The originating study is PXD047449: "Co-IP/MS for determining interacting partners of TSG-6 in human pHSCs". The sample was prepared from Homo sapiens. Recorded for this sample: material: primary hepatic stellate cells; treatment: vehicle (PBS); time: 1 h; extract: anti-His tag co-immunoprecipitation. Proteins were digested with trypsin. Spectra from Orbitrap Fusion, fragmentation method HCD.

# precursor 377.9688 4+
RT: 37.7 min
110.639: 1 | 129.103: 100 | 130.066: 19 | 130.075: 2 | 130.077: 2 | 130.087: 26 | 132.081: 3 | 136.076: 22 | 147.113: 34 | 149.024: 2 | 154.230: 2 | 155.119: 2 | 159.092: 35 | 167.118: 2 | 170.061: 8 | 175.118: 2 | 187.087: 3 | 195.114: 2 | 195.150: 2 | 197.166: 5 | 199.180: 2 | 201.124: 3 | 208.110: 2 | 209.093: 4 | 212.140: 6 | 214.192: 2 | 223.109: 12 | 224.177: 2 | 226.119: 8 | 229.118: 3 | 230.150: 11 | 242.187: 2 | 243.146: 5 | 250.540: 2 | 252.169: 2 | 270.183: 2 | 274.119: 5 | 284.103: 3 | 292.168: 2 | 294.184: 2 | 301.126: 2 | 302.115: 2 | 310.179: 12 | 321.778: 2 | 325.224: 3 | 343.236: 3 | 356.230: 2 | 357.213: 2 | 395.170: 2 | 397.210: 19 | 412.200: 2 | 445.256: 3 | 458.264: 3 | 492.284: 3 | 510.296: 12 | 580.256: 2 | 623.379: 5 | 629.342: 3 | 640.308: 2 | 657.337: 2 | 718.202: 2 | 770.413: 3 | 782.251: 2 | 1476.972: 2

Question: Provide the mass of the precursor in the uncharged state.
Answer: In daltons, 1507.846, from (m/z − 1.00728) × 4.

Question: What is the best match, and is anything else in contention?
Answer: TKIDWNKILSYK (confidence 99%)

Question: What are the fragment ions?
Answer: y1-H2O at 129.103, y1-NH3 at 130.087, imm Y at 136.076, y1 at 147.113, imm W at 159.092, LS internal at 201.124, b2-H2O at 212.140, KI-CO internal at 214.192, ID internal at 229.118, b2 at 230.150, KI internal at 242.187, NK internal at 243.146, DW-CO internal at 274.119, y2-H2O at 292.168, DW internal at 302.115, y2 at 310.179, b3-H2O at 325.224, b3 at 343.236, NKI internal at 356.230, KID internal at 357.213, y3 at 397.210, b4 at 458.264, y4-H2O at 492.284, y4 at 510.296, y5 at 623.379

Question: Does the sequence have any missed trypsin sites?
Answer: The number of missed sites is 2: after K2 and K7.

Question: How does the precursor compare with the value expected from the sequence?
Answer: Calc. m/z 377.9672, error +4.1 ppm.

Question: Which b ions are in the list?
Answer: b2, b3 and b4.